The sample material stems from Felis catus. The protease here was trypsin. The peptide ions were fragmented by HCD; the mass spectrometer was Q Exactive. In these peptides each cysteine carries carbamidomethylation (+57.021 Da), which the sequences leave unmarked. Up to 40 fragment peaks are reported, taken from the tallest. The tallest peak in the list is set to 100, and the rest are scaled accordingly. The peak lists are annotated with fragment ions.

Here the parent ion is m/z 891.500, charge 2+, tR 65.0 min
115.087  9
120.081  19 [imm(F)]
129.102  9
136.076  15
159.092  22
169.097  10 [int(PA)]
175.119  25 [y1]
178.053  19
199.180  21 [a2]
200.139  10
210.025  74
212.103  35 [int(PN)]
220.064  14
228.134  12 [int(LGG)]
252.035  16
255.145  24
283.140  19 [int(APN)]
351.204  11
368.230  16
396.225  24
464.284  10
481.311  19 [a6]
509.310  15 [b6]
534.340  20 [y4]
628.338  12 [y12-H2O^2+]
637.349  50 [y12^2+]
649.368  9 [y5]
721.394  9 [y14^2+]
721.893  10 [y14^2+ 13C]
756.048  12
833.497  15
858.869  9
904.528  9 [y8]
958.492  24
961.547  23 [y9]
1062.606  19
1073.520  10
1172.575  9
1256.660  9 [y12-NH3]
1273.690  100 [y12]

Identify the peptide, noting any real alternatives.
LLGGPAPNTGAALDFVLR, 0.99

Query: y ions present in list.
y1, y4, y5, y8, y9, y12 and y14.

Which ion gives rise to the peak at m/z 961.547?
The ion y9 gives the peak at m/z 961.547; it corresponds to the last 9 residues (GAALDFVLR), charge 1+.

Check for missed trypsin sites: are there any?
The peptide contains none.